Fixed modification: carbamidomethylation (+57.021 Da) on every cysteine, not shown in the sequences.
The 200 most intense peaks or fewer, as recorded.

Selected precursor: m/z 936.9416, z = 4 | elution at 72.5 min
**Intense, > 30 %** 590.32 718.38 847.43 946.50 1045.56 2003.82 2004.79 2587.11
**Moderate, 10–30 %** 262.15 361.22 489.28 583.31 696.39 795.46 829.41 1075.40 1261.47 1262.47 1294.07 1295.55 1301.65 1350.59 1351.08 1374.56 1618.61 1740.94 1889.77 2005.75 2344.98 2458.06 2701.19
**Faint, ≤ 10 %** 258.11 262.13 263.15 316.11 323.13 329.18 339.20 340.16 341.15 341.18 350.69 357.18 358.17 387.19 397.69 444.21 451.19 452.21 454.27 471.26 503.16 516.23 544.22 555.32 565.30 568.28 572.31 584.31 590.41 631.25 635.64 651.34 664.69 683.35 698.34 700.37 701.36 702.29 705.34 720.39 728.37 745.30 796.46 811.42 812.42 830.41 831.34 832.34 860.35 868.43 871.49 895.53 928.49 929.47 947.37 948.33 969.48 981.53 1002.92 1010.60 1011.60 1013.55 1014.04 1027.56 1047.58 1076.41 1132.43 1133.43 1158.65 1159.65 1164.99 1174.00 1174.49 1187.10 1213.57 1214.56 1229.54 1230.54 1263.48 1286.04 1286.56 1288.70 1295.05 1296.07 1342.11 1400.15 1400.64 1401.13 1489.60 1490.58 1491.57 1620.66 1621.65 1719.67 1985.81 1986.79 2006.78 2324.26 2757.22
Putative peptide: KAEDEEEDEGEIDETGLDPKDIEIVVEQTQVSR (0.99)
Formula: C155H250N40O67; Intensity explained: 75%; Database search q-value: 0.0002; Source protein: Nascent polypeptide-associated complex subunit alpha (EGD2, Q5ANP2); Protein positions: 124-156; Order taken from the database: K1-E3, D8-E9, G16-L17, P19-D21, S32-R33
Peak assignments:
  847.43 y7+
  946.50 y8+
  2587.11 b23+
  718.38 y6+
  2004.79 b18+
  590.32 y5+
  1045.56 y9+
  583.31 internal PKDIE
  2344.98 b21+
  696.39 internal PKDIEI
  1374.56 b12+
  1261.47 b11+
  2458.06 b22+
  1294.07 b23++
  489.28 y4+
  1350.59 b24++
  262.15 y2+
  1889.77 b17+
  1262.47 b11+ M+1
  1740.94 y15+
  829.41 y7-H2O+
  361.22 y3+
  1075.40 b9+
  1618.61 b14+
  1489.60 b13+
  1158.65 y10+
  831.34 b7+
  701.36 y6-NH3+
  928.49 y16++
  1986.79 b18-H2O+
  341.18 internal DPK
  1400.64 b25++ M+1
  1132.43 b10+
  929.47 y8-NH3+
  1719.67 b15+
  700.37 y6-H2O+
  1401.13 b25++ M+2
  702.29 b6+
  454.27 internal LDPK
  1400.15 b25++
  350.69 y6-H2O++
  745.30 b13++
  387.19 internal TGLD
  1342.11 b24-NH3++
  444.21 b4+
  860.35 b15++
  329.18 b3+
  1027.56 y9-H2O+
  631.25 b11++
  1013.55 y18++
  1002.92 b18++
  471.26 y4-H2O+
  357.18 internal VEQ
  503.16 internal EDEE
  316.11 internal AED
  572.31 y5-H2O+
  258.11 internal EQ
  584.31 internal PKDIE M+1
  1159.65 y10+ M+1
  1133.43 b10+ M+1
  832.34 b7+ M+1
  1229.54 b22++
  263.15 y2+ M+1

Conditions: Sample: Candida albicans. Sample details: strain: T0; genotype: wild type; material: cells; medium: YPD; time: exponential phase (OD 1.0-1.5). Proteolytic enzyme: trypsin. Instrument = Q Exactive.